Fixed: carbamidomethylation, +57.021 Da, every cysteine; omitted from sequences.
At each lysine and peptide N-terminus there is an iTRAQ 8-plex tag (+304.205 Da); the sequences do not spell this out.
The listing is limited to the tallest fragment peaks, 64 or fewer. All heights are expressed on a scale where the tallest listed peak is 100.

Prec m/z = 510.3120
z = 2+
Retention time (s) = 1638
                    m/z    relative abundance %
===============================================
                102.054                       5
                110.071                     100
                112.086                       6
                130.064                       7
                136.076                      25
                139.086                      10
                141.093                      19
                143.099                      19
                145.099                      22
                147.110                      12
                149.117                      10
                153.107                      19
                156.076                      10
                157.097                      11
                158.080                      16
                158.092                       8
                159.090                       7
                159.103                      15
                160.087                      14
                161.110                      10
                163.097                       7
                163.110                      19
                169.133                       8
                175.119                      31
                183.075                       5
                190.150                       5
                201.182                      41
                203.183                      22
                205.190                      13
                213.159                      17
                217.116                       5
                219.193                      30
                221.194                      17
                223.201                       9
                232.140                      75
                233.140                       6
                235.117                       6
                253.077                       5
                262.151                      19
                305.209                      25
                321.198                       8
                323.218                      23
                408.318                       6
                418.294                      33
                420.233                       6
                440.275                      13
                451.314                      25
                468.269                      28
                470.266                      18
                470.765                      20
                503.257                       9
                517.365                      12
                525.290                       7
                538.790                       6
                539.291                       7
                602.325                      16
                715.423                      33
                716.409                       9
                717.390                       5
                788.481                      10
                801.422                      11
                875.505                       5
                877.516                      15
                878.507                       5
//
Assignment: LVVGDGR 90%
Formula: C37[13C]7H78N13[15N]O13 | Error: +1.6 ppm | Bonds covered: 4 of 6 | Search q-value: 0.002 | Order not shown by the fragments: V3-D5
Assigned peaks: 232.140 (y2), 418.294 (b1), 175.119 (y1), 602.325 (y6), 517.365 (b2), 788.481 (b5), 503.257 (y5), 158.092 (y1-NH3), 112.086 (imm. R-NH3)

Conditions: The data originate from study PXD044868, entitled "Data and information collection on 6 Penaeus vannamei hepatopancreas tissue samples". The biological source of the sample is Penaeus vannamei. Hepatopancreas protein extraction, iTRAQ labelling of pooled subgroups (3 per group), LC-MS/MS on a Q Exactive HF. Recorded for this sample: material: hepatopancreas; treatment: white spot syndrome virus infection; time: 12 h post infection. Digestion protease: trypsin. The instrument in this experiment was Q Exactive HF.